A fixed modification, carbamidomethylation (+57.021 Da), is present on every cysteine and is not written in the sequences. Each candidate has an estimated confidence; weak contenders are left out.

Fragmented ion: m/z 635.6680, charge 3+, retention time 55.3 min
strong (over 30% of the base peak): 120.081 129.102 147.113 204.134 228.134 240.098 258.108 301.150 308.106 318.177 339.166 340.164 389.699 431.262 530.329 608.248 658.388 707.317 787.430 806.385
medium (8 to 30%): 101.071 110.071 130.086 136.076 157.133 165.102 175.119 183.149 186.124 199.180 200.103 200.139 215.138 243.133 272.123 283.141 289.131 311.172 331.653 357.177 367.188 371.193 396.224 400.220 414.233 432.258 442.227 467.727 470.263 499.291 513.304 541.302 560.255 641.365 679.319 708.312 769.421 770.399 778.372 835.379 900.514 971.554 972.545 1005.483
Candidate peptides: {"FCKGDVVQAIEQVLNGK": "99%"}
Modifications: only the fixed ones
Monoisotopic mass: 1903.9826 Da
Intensity explained: 79%
Neutral mass: 1903.982 Da
Residues the ladder does not order: F1-C2, K3-D5
Assigned peaks:
immonium Q: 101.07
immonium F: 120.08
y1-H2O: 129.10
y1-NH3: 130.09
y1: 147.11
y2-H2O: 186.12
int(QA): 200.10
int(VQ-CO): 200.14
y2: 204.13
int(IE-CO): 215.14
int(VQ): 228.13
int(EQ-H2O): 240.10
int(IE): 243.13
int(EQ): 258.11
int(GDV): 272.12
int(CK): 289.13
y3-NH3: 301.15
b2: 308.11
y3: 318.18
int(EQV-H2O): 339.17
int(EQV): 357.18
int(IEQ): 371.19
int(KGDV): 400.22
y4-NH3: 414.23
y4: 431.26
int(DVVQ): 442.23
b8++: 467.73
int(IEQV): 470.26
y5-NH3: 513.30
y5: 530.33
y10-H2O++: 541.30
b5: 608.25
y6-NH3: 641.37
y6: 658.39
a6: 679.32
b6: 707.32
y7-H2O: 769.42
y7-NH3: 770.40
y7: 787.43
b7: 806.39
y8: 900.51
y9: 971.55
b9: 1005.48

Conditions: The sample: run type: standard. Fragmentation type: HCD. Origin: chemical peptide synthesis.